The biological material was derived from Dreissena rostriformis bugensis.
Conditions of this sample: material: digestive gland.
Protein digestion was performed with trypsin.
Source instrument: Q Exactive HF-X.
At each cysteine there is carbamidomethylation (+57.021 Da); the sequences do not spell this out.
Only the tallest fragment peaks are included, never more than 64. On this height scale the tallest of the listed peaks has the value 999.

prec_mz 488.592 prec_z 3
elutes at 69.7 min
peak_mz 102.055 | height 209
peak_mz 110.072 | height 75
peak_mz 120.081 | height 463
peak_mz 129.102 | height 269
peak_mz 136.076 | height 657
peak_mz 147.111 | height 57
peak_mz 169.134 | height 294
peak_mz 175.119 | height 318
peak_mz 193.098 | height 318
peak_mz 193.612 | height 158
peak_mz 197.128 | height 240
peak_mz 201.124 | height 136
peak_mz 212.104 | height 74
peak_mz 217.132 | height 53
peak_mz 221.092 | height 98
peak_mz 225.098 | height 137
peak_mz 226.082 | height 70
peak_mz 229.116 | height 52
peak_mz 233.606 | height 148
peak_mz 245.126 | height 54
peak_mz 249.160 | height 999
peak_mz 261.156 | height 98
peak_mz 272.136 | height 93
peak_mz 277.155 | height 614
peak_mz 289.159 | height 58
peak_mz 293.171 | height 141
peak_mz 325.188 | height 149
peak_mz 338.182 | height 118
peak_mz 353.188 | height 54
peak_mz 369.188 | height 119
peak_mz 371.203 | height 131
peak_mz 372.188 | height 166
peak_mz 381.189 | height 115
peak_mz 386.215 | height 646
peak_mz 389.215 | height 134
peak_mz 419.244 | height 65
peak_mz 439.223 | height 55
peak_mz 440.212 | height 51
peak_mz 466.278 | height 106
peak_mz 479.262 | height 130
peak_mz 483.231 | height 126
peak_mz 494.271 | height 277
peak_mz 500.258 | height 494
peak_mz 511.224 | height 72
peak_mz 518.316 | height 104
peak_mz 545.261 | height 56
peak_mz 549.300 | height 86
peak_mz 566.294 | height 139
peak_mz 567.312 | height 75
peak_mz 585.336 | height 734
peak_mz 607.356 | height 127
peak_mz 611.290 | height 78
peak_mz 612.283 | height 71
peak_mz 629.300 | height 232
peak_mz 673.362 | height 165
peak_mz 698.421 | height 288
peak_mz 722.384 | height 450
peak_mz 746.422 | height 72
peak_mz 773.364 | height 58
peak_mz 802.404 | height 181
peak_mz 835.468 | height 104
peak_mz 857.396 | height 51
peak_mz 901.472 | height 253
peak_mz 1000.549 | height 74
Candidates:
- GVSHLIDIENPNR, confident
Bond coverage: 9 of 12; Protein: Casein kinase substrate phosphoprotein PP28 domain-containing protein (DPMN_035496, A0A9D4RKM8); Location: 88-100; Measured neutral mass: 1462.754 Da; Stretches of unproven order: G1-H4
Peak assignments: {"Imm-E": 102.055, "Imm-H": 110.072, "a2": 129.102, "y1": 175.119, "y3^2": 193.612, "y2-NH3": 272.136, "y2": 289.159, "internal SHL": 338.182, "y3-NH3": 369.188, "b4": 381.189, "y3": 386.215, "a5": 466.278, "internal HLID": 479.262, "y4-NH3": 483.231, "b5": 494.271, "y4": 500.258, "b6": 607.356, "y5-H2O": 611.290, "y5": 629.300, "b7": 722.384, "b8": 835.468}
Further peaks fit a co-eluting peptide: GYFPVVEGEPSRK/3 at m/z 488.92, with y1 147.111, b2 221.092, y6 673.362, y7 802.404, y8 901.472, y9 1000.549